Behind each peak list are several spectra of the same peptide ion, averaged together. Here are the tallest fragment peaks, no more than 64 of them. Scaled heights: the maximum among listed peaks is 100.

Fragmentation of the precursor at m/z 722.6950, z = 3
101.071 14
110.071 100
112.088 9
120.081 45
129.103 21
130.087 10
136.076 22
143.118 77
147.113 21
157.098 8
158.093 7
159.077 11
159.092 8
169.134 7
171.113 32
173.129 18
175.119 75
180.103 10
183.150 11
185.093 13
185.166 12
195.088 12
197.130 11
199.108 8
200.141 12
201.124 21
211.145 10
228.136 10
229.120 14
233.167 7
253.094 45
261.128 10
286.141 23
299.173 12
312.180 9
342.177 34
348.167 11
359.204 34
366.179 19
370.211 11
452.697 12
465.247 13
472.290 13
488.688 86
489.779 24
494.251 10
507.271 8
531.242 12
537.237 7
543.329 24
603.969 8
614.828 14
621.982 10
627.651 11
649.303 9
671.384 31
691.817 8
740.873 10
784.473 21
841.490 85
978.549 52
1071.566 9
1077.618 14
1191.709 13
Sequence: GLDASIEHDIVHGLQALPSR and a potassium ion in place of a proton (+37.956 Da), position not fixed by the fragments
Conf.: confident
Protein match: Glutamine--fructose-6-phosphate aminotransferase [isomerizing] (glmS, P17169)
Residues: 425-444
Labelled peaks:
imm(Q)	101.071
imm(H)	110.071
imm(R-NH3)	112.088
a2	143.118
internal PS-CO	157.098
y1-NH3	158.093
internal AS	159.077
b2	171.113
internal SI-CO	173.129
y1	175.119
y3 2+	180.103
internal LP-CO	183.150
internal PS	185.093
internal HG	195.088
internal SI	201.124
internal LP	211.145
y4-NH3 2+	228.136
internal LD	229.120
b3	286.141
internal GLQ	299.173
y3-NH3	342.177
y3	359.204
internal GLQA	370.211
y4	472.290
b9 2+	488.688
y9 2+	489.779
y5	543.329
y17 3+	627.651
y6	671.384
b13 2+	691.817
y13 2+	740.873
y7	784.473
y8	841.490
y9	978.549
y10	1077.618

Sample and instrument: Origin (species): Escherichia coli. The fragments were produced by HCD.